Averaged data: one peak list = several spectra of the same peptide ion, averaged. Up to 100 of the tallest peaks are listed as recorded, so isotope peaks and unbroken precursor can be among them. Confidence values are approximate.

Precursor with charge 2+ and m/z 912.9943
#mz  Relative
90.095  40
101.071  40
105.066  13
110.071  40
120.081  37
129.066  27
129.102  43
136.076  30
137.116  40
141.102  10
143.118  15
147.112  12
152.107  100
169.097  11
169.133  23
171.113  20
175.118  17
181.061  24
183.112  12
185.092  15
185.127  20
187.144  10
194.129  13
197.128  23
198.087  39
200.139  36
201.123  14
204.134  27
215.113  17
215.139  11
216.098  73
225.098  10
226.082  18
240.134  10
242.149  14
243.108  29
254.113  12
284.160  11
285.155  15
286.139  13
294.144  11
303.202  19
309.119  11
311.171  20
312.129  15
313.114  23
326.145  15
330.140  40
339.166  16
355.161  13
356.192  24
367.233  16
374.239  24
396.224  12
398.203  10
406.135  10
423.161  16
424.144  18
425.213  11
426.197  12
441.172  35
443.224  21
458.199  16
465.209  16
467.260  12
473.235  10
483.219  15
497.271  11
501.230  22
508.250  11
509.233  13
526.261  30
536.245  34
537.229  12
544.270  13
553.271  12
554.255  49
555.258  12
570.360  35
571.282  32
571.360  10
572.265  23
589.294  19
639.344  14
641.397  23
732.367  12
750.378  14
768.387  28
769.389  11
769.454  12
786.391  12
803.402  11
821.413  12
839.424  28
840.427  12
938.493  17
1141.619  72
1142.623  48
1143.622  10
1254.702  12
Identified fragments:
216.098  b3
1141.619  y12
554.255  b6-NH3
1142.623  y12+i
129.102  y1-H2O
330.140  internal-SQN
101.071  a2
198.087  b3-H2O
570.360  y5
441.172  b5-NH3
571.282  b6
204.134  y2
129.066  b2
374.239  y4
356.192  internal-QNI
641.397  y6
501.230  internal-PSSTGA
443.224  internal-SQNI
303.202  y3
458.199  b5
367.233  internal-K(+68.03)AV
312.129  internal-SQN-H2O
326.145  b4-H2O
396.224  internal-GAAK(+68.03)
769.454  y8
147.112  y1
1254.702  y13
555.258  b6-NH3+i
553.271  b6-H2O
1143.622  y12+2i
571.360  y5+i
Rank 1: GASQNIIPSSTGAAK(+68.03)AVGK
Estimated probability: 98%
Other possibilities: none close
Mods: crotonylation on K15; Molecular formula: C78H133N23O27; Calculated mass: 1823.9741 Da; Protein: Glyceraldehyde-3-phosphate dehydrogenase A (gapA, P0A9B2); Residues: 199-217; Protein's organism: Escherichia coli; Residues whose order the peaks leave open: G1-A2, Q4-N5, P8-T11, G12-A13

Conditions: Sampled organism(s): Escherichia coli. These are HCD spectra.